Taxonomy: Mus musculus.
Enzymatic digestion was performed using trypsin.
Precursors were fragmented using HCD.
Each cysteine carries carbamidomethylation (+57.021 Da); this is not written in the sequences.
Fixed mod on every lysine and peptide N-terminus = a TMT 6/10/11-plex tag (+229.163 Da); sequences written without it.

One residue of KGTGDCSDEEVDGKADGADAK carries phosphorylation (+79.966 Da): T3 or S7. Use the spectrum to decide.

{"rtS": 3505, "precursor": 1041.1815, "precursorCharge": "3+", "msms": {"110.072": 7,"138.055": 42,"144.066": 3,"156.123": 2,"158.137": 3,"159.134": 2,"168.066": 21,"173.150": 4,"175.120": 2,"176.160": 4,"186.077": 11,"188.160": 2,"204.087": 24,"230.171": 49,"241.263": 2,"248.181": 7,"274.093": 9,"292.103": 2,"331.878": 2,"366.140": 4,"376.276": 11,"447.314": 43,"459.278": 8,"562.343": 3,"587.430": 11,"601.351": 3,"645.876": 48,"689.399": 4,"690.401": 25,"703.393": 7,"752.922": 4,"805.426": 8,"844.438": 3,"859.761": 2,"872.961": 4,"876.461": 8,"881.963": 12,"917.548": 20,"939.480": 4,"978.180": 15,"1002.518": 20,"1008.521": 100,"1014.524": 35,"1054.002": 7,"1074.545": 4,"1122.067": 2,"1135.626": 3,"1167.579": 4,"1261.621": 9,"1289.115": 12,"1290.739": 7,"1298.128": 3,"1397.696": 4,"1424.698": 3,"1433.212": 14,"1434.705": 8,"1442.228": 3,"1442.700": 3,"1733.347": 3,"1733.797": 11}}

The modification must be on S7, not on T3, to fit b5++ at 459.278 and b5 at 917.548. The site is S7, and the peptide is written KGTGDCS(+79.97)DEEVDGKADGADAK.

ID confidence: very strong, 99%
Explained peaks:
ion	m/z
y1	376.28
y2	447.31
y3	562.34
y5	690.40
y6	805.43
y7	876.46
y9	1290.74
y9++	645.88
y10++	703.39
y11++	752.92
y13++	881.96
y14++	939.48
b1	587.43
b5	917.55
b5++	459.28
y13-H2O++	872.96
y16-H3PO4++	1054.00
b8-H3PO4	1261.62
b12-H3PO4	1733.80
b14-H3PO4++	1074.55
b16-H3PO4++	1167.58
b19-H3PO4++	1289.12
prec-H3PO4+++	1008.52
internal DGKA	601.35
whole tag	230.17